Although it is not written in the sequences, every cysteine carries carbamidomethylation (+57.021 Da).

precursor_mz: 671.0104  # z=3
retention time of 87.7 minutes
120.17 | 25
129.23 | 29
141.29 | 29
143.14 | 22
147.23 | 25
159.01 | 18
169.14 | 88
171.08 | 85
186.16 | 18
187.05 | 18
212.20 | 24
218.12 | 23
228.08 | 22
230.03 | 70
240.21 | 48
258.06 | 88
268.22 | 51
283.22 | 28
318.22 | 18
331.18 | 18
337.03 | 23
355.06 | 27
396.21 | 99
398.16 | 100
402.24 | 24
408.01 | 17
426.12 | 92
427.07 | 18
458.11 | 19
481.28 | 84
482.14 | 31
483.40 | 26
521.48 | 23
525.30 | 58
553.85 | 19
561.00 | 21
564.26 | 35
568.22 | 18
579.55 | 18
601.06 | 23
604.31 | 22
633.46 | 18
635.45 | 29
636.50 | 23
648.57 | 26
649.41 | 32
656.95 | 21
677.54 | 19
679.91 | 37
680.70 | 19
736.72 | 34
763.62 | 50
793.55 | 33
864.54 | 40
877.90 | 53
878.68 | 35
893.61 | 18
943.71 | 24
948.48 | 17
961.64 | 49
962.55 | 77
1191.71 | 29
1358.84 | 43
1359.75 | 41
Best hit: [Formyl]-AASPAVQPANDPTDFVALAK
Certainty: 90%
Matched intensity: 50%; Bond coverage: 14 of 19; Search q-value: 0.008; Measured neutral mass: 2010.009 Da; Order not shown by the fragments: A1-A2, P8-D11, F15-V16
Matched peaks:
426.12: b5
258.06: b3
171.08: b2
481.28: y9^2
230.03: a3
525.30: b6
877.90: y17^2
763.62: y7
961.64: y9
240.21: b3-H2O
1358.84: y13
1359.75: y13 isotope
864.54: y8
679.91: y13^2
793.55: y15^2
635.45: b7-H2O
129.23: y1-H2O
355.06: b4
648.57: y6
483.40: y5-H2O
147.23: y1
120.17: imm. F
402.24: y4
218.12: y2
143.14: a2
427.07: b5 isotope
331.18: y3

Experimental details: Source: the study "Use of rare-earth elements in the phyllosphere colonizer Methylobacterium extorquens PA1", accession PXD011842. Taxonomy: Methylorubrum extorquens PA1. Experimental condition: strain: PA1; material: bacterial cells. Digest: trypsin. The instrument was Orbitrap Fusion, and the fragmentation method was HCD. Expect fragment mass errors of up to 0.5 m/z.